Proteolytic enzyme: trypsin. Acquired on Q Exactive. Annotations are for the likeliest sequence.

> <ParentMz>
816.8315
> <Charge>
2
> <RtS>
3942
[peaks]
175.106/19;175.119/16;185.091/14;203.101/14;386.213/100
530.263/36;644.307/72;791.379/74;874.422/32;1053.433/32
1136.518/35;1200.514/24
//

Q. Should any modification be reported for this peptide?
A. Yes, record oxidation on M7.

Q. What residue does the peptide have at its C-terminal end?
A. Residue: arginine (R).

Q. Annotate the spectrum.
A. 175.12 = y1 +R | 386.21 = y3 +PN | 530.26 = y5 +GS | 644.31 = y6 +N | 791.38 = y7 +F | 1053.43 = y9 +DM(+15.99) | 1200.51 = y10 +F | 203.10 = b2 +TT | 185.09 = b2-H2O | 175.11 = a2

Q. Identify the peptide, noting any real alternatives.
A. TTDDFDM(+15.99)FNGSPNR
How sure: 0.99
Next best: none close

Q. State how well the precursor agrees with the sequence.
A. The deviation from the calculated m/z of 816.8334 is -2.3 ppm.

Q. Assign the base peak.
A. m/z 386.213 is due to y3, that is, the last 3 residues (PNR), charge 1+.